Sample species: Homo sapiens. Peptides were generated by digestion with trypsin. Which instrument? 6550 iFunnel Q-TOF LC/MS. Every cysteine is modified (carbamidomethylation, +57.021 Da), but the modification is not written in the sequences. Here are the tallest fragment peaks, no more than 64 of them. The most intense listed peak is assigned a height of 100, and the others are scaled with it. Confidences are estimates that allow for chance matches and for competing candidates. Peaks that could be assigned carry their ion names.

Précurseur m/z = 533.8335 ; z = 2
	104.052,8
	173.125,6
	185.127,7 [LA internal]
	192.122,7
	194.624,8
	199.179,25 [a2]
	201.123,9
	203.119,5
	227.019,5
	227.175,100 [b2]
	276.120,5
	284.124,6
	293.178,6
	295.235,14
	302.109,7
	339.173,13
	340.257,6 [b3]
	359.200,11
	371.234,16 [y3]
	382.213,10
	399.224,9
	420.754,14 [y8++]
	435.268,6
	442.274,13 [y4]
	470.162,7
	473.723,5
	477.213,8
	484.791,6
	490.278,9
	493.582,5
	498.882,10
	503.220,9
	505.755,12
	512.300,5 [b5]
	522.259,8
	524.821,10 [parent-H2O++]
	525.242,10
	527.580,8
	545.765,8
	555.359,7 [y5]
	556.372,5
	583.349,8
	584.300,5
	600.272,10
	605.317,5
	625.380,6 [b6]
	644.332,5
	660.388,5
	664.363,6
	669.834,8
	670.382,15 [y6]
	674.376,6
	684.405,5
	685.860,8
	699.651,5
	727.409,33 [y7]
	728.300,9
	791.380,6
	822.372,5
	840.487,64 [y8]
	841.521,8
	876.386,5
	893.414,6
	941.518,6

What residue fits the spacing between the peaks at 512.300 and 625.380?
Subtraction gives 113.080, which matches the residue mass of leucine or isoleucine (L/I) (113.084).

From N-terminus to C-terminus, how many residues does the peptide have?
10 amino acid residues.

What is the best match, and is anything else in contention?
LLLGDLAPVR
Chance of being right: 99%
Alternatives: none

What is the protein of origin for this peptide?
ATP-binding cassette sub-family F member 3 (ABCF3, Q9NUQ8), residues 537 to 546.

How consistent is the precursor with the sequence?
The m/z calculates to 533.8346, so the error is -2.0 ppm.

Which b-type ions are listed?
b2, b3, b5 and b6.